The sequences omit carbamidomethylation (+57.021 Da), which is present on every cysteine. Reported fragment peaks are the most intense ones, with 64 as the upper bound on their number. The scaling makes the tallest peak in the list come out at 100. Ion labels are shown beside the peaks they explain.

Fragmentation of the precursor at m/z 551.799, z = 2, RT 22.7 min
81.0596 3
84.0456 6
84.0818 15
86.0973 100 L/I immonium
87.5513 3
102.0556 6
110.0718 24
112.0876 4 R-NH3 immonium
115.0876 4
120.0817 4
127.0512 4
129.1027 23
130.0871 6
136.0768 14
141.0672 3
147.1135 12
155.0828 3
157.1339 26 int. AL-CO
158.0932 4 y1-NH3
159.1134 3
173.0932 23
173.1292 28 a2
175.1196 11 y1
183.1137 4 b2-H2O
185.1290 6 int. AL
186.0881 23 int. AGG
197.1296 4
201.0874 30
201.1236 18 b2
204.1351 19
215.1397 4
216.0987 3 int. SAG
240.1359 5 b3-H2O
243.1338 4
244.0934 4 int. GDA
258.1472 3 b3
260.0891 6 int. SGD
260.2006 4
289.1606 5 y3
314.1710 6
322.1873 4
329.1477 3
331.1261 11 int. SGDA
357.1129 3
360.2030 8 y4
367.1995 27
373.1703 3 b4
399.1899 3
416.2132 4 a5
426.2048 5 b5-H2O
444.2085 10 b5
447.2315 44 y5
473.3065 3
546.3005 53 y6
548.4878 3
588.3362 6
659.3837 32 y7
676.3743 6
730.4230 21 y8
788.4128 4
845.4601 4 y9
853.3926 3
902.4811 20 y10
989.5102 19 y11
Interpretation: LSGDALVSAGGR [confident, 99%]
Molecular formula: C45H79N15O17; Bonds covered: 10 of 11; From protein: Phosphoribosylglycinamide synthetase C-domain domain-containing protein (SMACR_02248, A0A8S8ZEJ9); Residues: 112-123; Species: Sordaria macrospora; Order taken from the database: none

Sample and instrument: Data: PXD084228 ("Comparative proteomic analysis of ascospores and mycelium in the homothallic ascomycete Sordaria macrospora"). The analysed material came from Sordaria macrospora. The sample: genotype: wild type; medium: SWG medium. Protease: trypsin. Fragmentation: HCD; instrument: Q Exactive HF.